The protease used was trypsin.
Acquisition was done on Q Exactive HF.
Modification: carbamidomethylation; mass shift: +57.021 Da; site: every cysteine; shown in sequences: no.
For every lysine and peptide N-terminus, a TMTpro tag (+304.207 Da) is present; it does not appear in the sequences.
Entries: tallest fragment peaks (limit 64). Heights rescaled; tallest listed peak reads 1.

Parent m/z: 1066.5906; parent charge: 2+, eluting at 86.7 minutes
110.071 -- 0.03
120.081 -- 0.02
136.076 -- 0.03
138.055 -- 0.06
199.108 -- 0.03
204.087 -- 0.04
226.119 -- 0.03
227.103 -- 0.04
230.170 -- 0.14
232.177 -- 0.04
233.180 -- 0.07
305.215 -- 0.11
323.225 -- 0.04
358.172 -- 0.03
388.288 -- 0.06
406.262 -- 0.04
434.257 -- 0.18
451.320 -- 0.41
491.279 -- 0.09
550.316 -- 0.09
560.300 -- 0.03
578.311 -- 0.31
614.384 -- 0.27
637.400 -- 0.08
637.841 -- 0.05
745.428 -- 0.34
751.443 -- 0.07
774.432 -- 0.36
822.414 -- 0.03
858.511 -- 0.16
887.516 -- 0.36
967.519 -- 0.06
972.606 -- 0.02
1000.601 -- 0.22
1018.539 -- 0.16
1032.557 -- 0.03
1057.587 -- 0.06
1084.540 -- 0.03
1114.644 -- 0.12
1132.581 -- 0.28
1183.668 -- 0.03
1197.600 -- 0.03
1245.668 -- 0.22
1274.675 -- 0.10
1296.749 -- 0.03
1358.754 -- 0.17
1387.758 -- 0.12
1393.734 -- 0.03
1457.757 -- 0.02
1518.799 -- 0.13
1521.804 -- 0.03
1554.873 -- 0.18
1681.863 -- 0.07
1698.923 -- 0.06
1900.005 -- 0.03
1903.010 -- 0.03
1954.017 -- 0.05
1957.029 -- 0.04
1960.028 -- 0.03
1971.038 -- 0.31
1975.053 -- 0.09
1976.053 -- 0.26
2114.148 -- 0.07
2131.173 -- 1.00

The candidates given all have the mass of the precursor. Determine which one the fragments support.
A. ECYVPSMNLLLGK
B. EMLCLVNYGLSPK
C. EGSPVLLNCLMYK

C, which is EGSPVLLNCLMYK.

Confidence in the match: confident
Explained peaks:
- y(1), 451.320
- b(6), 887.516
- b(5), 774.432
- y(3), 745.428
- b(3), 578.311
- y(6), 1132.581
- y(2), 614.384
- y(7), 1245.668
- b(7), 1000.601
- b(1), 434.257
- y(10), 1554.873
- y(8), 1358.754
- y(4), 858.511
- y(5), 1018.539
- b(11), 1518.799
- b(8), 1114.644
- b(10), 1387.758
- tag ion, 305.215
- b(9), 1274.675
- a(3), 550.316
- b(2), 491.279
- b(12), 1681.863
- prec-H2O^2, 1057.587
- y(12), 1698.923
- a(1), 406.262
- b(3)-H2O, 560.300
- imm Y, 136.076
- a(7), 972.606